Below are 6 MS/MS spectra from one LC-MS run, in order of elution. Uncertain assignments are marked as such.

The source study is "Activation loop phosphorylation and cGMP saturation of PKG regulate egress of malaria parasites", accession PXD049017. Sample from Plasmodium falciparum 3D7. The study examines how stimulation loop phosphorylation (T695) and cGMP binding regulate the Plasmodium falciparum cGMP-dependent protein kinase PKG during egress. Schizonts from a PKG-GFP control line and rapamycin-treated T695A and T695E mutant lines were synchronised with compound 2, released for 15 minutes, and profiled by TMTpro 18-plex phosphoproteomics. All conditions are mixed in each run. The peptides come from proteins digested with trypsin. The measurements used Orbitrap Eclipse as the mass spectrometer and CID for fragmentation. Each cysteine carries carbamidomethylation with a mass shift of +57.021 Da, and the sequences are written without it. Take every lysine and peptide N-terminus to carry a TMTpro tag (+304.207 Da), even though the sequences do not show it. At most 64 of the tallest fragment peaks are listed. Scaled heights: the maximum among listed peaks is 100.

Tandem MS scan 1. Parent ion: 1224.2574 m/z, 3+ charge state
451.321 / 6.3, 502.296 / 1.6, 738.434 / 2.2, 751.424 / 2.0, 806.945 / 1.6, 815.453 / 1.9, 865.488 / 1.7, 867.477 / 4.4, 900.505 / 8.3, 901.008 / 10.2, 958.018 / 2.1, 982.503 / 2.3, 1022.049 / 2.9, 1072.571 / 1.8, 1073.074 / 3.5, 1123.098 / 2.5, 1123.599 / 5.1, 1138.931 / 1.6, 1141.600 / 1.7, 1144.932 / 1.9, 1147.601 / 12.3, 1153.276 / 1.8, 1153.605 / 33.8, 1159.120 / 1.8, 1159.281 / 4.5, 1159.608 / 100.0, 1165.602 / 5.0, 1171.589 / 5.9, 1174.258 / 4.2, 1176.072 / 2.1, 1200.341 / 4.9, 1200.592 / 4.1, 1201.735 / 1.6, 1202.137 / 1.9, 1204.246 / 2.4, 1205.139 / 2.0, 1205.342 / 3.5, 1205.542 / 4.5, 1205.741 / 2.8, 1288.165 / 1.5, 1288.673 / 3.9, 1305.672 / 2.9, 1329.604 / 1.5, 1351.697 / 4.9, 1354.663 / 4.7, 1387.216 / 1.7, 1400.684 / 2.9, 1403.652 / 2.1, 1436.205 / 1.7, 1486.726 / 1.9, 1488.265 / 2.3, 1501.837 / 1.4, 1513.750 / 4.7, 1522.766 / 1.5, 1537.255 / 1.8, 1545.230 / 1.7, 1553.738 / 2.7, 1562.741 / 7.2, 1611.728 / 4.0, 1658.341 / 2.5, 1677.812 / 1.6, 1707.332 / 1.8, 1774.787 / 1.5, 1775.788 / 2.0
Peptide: GAS(+79.97)TTAGS(+79.97)TTGATTGANAVQSKDETADK
Assignment confidence: very weak
Lower-ranked matches: GAS(+79.97)TTAGSTT(+79.97)GATTGANAVQSKDETADK (very weak); GAS(+79.97)TTAGST(+79.97)TGATTGANAVQSKDETADK (very weak); GAS(+79.97)TT(+79.97)AGSTTGATTGANAVQSKDETADK (very weak)
Same sequence; the site is what is uncertain.
What each peak is, assuming the first:
451.321 / 6.3 = y1+, 502.296 / 1.6 = b3-H3PO4+, 738.434 / 2.2 = y4+, 751.424 / 2.0 = y8++, 806.945 / 1.6 = y9-NH3++, 815.453 / 1.9 = y9++, 865.488 / 1.7 = ?, 867.477 / 4.4 = y5+, 900.505 / 8.3 = y11++, 901.008 / 10.2 = y11++ isotope, 958.018 / 2.1 = ?, 982.503 / 2.3 = y6+, 1022.049 / 2.9 = ?, 1072.571 / 1.8 = ?, 1073.074 / 3.5 = ?, 1123.098 / 2.5 = ?, 1123.599 / 5.1 = ?, 1138.931 / 1.6 = ?, 1141.600 / 1.7 = ?, 1144.932 / 1.9 = ?, 1147.601 / 12.3 = ?, 1153.276 / 1.8 = ?, 1153.605 / 33.8 = ?, 1159.120 / 1.8 = ?, 1159.281 / 4.5 = ?, 1159.608 / 100.0 = ?, 1165.602 / 5.0 = ?, 1171.589 / 5.9 = ?, 1174.258 / 4.2 = ?, 1176.072 / 2.1 = ?, 1200.341 / 4.9 = ?, 1200.592 / 4.1 = ?, 1201.735 / 1.6 = ?, 1202.137 / 1.9 = ?, 1204.246 / 2.4 = ?, 1205.139 / 2.0 = ?, 1205.342 / 3.5 = ?, 1205.542 / 4.5 = ?, 1205.741 / 2.8 = ?, 1288.165 / 1.5 = ?, 1288.673 / 3.9 = ?, 1305.672 / 2.9 = ?, 1329.604 / 1.5 = b12-H3PO4+, 1351.697 / 4.9 = ?, 1354.663 / 4.7 = ?, 1387.216 / 1.7 = ?, 1400.684 / 2.9 = ?, 1403.652 / 2.1 = ?, 1436.205 / 1.7 = ?, 1486.726 / 1.9 = ?, 1488.265 / 2.3 = ?, 1501.837 / 1.4 = y8+, 1513.750 / 4.7 = ?, 1522.766 / 1.5 = ?, 1537.255 / 1.8 = ?, 1545.230 / 1.7 = ?, 1553.738 / 2.7 = ?, 1562.741 / 7.2 = ?, 1611.728 / 4.0 = ?, 1658.341 / 2.5 = ?, 1677.812 / 1.6 = ?, 1707.332 / 1.8 = ?, 1774.787 / 1.5 = ?, 1775.788 / 2.0 = ?

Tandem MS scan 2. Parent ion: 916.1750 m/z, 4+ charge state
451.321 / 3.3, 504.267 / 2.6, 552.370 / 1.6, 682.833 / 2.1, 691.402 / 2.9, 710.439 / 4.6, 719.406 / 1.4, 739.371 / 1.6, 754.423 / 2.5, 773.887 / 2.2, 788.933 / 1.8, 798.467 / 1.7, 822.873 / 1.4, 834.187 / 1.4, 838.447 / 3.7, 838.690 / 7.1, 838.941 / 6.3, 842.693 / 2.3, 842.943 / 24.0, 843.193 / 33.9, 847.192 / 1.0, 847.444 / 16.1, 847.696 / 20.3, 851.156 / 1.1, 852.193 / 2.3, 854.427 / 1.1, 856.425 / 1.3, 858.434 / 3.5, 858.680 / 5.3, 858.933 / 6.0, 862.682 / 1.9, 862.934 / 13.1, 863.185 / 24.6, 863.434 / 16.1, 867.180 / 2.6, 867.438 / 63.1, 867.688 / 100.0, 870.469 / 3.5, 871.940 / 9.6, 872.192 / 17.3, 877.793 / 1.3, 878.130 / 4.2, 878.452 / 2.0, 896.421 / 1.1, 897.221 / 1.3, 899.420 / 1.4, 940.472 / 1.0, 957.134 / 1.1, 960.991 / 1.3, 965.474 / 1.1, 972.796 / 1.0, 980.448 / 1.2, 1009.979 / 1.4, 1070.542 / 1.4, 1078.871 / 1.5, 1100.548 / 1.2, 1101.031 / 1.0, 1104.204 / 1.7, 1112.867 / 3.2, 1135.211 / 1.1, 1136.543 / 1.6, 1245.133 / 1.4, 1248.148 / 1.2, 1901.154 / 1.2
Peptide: no reliable match

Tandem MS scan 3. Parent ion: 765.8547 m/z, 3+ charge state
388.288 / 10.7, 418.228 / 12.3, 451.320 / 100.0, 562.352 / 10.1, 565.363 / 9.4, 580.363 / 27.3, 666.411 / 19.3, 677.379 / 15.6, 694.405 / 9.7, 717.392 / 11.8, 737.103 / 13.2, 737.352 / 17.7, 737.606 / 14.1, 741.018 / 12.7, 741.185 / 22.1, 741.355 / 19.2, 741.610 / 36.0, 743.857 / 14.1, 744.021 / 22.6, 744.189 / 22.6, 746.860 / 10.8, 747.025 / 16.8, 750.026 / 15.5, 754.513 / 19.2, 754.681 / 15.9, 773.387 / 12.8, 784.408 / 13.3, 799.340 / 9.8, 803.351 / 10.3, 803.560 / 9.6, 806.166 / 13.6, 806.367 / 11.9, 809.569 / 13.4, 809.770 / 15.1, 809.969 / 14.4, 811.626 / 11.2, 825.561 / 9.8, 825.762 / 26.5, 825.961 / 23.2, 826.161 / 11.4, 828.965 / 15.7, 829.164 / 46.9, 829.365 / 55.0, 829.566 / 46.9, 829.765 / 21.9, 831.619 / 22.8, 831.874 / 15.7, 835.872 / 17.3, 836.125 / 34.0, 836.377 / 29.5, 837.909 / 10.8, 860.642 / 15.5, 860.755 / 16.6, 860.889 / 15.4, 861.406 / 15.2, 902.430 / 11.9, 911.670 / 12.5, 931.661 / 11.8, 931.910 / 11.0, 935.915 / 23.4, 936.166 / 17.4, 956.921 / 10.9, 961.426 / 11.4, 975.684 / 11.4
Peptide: no confident match

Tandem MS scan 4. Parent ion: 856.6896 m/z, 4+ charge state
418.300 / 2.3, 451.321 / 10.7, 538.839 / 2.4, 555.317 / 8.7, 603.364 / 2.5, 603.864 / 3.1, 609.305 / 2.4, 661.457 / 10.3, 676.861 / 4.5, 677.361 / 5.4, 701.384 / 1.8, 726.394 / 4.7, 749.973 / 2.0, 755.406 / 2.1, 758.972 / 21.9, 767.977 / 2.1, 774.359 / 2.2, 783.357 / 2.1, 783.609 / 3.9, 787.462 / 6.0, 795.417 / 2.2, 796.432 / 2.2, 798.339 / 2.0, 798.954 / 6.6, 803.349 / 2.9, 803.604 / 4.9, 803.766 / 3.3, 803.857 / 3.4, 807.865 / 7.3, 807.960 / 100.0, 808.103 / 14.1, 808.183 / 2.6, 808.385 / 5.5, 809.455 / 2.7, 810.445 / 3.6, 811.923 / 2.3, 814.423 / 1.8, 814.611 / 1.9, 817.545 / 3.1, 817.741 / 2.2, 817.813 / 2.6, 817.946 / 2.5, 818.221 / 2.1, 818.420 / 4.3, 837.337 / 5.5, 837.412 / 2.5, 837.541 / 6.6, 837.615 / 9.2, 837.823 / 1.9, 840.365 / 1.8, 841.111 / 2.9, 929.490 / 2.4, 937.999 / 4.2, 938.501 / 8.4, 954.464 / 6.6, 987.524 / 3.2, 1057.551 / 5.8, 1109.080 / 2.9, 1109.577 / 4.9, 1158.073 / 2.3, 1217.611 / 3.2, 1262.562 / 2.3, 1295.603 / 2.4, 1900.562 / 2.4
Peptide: RSYALVDNEVGNS(+79.97)NISDEENIIKR
Assignment confidence: weak
Lower-ranked matches: RSYALVDNEVGNSNIS(+79.97)DEENIIKR (very weak)
Same sequence; the site is what is uncertain.
What each peak is, assuming the first:
418.300 / 2.3 = ?, 451.321 / 10.7 = ?, 538.839 / 2.4 = y6++, 555.317 / 8.7 = b7++, 603.364 / 2.5 = y7++, 603.864 / 3.1 = y7++ isotope, 609.305 / 2.4 = ?, 661.457 / 10.3 = ?, 676.861 / 4.5 = b9++, 677.361 / 5.4 = b9++ isotope, 701.384 / 1.8 = ?, 726.394 / 4.7 = b10++, 749.973 / 2.0 = ?, 755.406 / 2.1 = ?, 758.972 / 21.9 = ?, 767.977 / 2.1 = ?, 774.359 / 2.2 = ?, 783.357 / 2.1 = ?, 783.609 / 3.9 = ?, 787.462 / 6.0 = ?, 795.417 / 2.2 = ?, 796.432 / 2.2 = ?, 798.339 / 2.0 = ?, 798.954 / 6.6 = ?, 803.349 / 2.9 = ?, 803.604 / 4.9 = ?, 803.766 / 3.3 = ?, 803.857 / 3.4 = ?, 807.865 / 7.3 = ?, 807.960 / 100.0 = ?, 808.103 / 14.1 = ?, 808.183 / 2.6 = ?, 808.385 / 5.5 = ?, 809.455 / 2.7 = y11-NH3++, 810.445 / 3.6 = ?, 811.923 / 2.3 = b12++, 814.423 / 1.8 = ?, 814.611 / 1.9 = ?, 817.545 / 3.1 = ?, 817.741 / 2.2 = ?, 817.813 / 2.6 = ?, 817.946 / 2.5 = y11++, 818.221 / 2.1 = ?, 818.420 / 4.3 = ?, 837.337 / 5.5 = ?, 837.412 / 2.5 = ?, 837.541 / 6.6 = ?, 837.615 / 9.2 = ?, 837.823 / 1.9 = ?, 840.365 / 1.8 = ?, 841.111 / 2.9 = ?, 929.490 / 2.4 = ?, 937.999 / 4.2 = y14-H3PO4++, 938.501 / 8.4 = y14-H3PO4++ isotope, 954.464 / 6.6 = ?, 987.524 / 3.2 = y15-H3PO4++, 1057.551 / 5.8 = ?, 1109.080 / 2.9 = y17-H3PO4++, 1109.577 / 4.9 = y17-H3PO4++ isotope, 1158.073 / 2.3 = y17++, 1217.611 / 3.2 = ?, 1262.562 / 2.3 = ?, 1295.603 / 2.4 = ?, 1900.562 / 2.4 = ?

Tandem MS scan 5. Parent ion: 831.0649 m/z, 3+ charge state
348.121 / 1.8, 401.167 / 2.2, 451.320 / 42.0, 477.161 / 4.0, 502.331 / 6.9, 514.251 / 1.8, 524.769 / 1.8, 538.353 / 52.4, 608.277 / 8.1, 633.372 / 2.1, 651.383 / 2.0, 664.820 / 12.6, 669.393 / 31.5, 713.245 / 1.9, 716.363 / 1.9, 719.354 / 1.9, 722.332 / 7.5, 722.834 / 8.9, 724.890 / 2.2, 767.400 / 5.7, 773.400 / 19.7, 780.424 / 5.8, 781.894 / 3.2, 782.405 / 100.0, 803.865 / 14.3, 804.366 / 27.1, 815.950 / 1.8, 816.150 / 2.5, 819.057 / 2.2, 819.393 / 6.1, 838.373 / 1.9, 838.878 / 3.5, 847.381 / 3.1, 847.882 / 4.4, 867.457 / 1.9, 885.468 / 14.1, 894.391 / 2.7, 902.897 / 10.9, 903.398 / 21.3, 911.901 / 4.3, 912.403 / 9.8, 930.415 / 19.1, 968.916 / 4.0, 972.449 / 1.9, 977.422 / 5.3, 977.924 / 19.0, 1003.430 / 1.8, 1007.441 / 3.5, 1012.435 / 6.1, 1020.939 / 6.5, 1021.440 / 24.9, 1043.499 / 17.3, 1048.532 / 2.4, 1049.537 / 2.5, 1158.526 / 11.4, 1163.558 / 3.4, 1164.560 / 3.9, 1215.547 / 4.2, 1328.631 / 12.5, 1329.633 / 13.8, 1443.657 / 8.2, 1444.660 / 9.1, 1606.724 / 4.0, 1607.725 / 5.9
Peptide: TDS(+79.97)EILDGLDYSEMSK
Assignment confidence: moderate
Lower-ranked matches: T(+79.97)DSEILDGLDYSEMSK (very weak)
Same sequence; the site is what is uncertain.
What each peak is, assuming the first:
348.121 / 1.8 = internal-SEM, 401.167 / 2.2 = internal-DGLD, 451.320 / 42.0 = y1+, 477.161 / 4.0 = ?, 502.331 / 6.9 = ?, 514.251 / 1.8 = ?, 524.769 / 1.8 = y6++, 538.353 / 52.4 = y2+, 608.277 / 8.1 = ?, 633.372 / 2.1 = ?, 651.383 / 2.0 = y3-H2O+, 664.820 / 12.6 = ?, 669.393 / 31.5 = y3+, 713.245 / 1.9 = ?, 716.363 / 1.9 = ?, 719.354 / 1.9 = b4-H3PO4+, 722.332 / 7.5 = ?, 722.834 / 8.9 = ?, 724.890 / 2.2 = ?, 767.400 / 5.7 = ?, 773.400 / 19.7 = ?, 780.424 / 5.8 = y4-H2O+, 781.894 / 3.2 = ?, 782.405 / 100.0 = ?, 803.865 / 14.3 = ?, 804.366 / 27.1 = ?, 815.950 / 1.8 = ?, 816.150 / 2.5 = ?, 819.057 / 2.2 = ?, 819.393 / 6.1 = ?, 838.373 / 1.9 = ?, 838.878 / 3.5 = ?, 847.381 / 3.1 = ?, 847.882 / 4.4 = ?, 867.457 / 1.9 = y5-H2O+, 885.468 / 14.1 = y5+, 894.391 / 2.7 = ?, 902.897 / 10.9 = ?, 903.398 / 21.3 = ?, 911.901 / 4.3 = ?, 912.403 / 9.8 = b5-H2O+, 930.415 / 19.1 = b5+, 968.916 / 4.0 = ?, 972.449 / 1.9 = ?, 977.422 / 5.3 = ?, 977.924 / 19.0 = ?, 1003.430 / 1.8 = ?, 1007.441 / 3.5 = ?, 1012.435 / 6.1 = ?, 1020.939 / 6.5 = ?, 1021.440 / 24.9 = ?, 1043.499 / 17.3 = b6+, 1048.532 / 2.4 = y6+, 1049.537 / 2.5 = y6+ isotope, 1158.526 / 11.4 = b7+, 1163.558 / 3.4 = y7+, 1164.560 / 3.9 = y7+ isotope, 1215.547 / 4.2 = b8+, 1328.631 / 12.5 = b9+, 1329.633 / 13.8 = b9+ isotope, 1443.657 / 8.2 = b10+, 1444.660 / 9.1 = b10+ isotope, 1606.724 / 4.0 = b11+, 1607.725 / 5.9 = b11+ isotope

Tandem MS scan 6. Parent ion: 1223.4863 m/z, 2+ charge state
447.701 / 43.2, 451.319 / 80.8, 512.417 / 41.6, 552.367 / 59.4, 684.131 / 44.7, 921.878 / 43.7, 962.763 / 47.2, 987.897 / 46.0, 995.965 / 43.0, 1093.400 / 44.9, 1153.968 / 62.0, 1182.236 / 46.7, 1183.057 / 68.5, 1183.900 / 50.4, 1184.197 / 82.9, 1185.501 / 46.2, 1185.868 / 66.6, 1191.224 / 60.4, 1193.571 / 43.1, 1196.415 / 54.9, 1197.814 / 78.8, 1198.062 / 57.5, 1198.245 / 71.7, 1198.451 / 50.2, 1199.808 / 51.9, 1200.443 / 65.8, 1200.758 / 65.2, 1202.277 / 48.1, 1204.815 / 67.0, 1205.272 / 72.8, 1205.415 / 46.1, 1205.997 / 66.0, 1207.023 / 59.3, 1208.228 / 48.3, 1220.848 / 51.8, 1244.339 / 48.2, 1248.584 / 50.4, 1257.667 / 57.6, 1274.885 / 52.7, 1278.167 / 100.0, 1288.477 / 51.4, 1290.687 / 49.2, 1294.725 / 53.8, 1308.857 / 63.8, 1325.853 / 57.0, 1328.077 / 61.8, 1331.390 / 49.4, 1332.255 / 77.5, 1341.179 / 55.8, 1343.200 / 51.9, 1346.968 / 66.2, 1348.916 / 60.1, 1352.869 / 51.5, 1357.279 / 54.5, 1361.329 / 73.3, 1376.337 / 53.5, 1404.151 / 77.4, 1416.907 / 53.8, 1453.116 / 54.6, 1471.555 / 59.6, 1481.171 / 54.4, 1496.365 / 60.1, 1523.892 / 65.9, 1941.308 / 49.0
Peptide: no reliable match